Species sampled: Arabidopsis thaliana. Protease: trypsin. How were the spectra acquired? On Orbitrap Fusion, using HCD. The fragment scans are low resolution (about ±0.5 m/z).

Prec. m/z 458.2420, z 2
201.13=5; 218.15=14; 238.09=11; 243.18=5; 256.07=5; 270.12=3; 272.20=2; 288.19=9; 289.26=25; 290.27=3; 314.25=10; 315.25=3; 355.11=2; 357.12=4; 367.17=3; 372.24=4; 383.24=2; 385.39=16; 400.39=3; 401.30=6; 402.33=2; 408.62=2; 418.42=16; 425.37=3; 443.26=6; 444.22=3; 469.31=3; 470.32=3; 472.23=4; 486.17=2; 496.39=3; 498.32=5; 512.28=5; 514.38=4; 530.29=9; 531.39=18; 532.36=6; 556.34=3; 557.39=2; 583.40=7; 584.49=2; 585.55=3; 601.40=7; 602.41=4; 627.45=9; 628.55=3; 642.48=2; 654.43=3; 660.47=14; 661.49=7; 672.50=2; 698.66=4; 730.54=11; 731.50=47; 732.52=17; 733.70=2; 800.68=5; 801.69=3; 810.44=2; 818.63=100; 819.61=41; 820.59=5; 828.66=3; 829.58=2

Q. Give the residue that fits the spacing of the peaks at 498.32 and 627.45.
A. The separation is 129.13, consistent with glutamate (E) at residue mass 129.04.

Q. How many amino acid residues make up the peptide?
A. 9 residues in total.

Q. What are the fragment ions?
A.
y2	218.15
b3-18	238.09
y3	289.26
b4-18	367.17
b4	385.39
y4-18	400.39
y4	418.42
b5	498.32
y5-17	514.38
y5	531.39
y5 13C	532.36
b6	627.45
b6 13C	628.55
y6-18	642.48
y6	660.47
y6 13C	661.49
y7	731.50
y7 13C	732.52
y8	818.63
y8 13C	819.61

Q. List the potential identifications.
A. PSAELEAAK
Assignment confidence: 99%

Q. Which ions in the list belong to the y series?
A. y2, y3, y4, y5, y6, y7 and y8.

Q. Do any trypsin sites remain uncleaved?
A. None present.

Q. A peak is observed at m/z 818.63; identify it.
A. m/z 818.63 = y8; the last 8 residues (SAELEAAK), charge 1+.